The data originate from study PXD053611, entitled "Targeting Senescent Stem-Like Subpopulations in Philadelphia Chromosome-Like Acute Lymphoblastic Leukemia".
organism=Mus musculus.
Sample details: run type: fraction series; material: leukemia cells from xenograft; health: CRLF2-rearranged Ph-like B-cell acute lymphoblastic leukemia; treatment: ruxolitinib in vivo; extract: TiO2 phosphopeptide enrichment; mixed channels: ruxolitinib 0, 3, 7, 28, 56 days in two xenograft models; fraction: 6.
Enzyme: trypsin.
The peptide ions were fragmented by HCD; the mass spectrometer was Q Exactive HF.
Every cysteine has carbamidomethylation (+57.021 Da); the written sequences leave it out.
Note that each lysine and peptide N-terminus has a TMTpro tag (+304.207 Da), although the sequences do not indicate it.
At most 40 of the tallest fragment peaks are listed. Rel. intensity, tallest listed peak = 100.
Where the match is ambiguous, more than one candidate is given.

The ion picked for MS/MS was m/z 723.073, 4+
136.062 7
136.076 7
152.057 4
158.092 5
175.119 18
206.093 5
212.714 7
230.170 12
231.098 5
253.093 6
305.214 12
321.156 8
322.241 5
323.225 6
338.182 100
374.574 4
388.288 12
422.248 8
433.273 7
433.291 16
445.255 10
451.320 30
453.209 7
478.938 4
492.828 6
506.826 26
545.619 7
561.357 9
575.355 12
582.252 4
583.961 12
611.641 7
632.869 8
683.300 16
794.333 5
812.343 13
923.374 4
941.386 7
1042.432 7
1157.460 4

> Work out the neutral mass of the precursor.
By the relation M = (m/z − 1.00728) × 4, M is 2888.263 Da.

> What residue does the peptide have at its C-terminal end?
Arginine, R.

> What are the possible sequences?
QKFHDS[Phospho]EGDDTEETEDYR (near certain)

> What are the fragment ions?
ion	m/z
y2	338.182
b3++	506.826
y1	175.119
b2++	433.291
y5	683.300
y6	812.343
b4++	575.355
whole tag	305.214
b5++	632.869
y2-NH3	321.156
b5+++	422.248
y8	1042.432
Y immonium	136.076
y3	453.209
b1	433.273
y7	941.386
int(HD)	253.093
int(TE)	231.098
y1-NH3	158.092
y6-H2O	794.333
y7-H2O	923.374
y4	582.252
y9	1157.460

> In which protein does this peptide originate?
Bcl-2-associated transcription factor 1 (Bclaf1, Q8K019), residues 390 to 407.

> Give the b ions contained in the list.
b1, b2, b3, b4 and b5.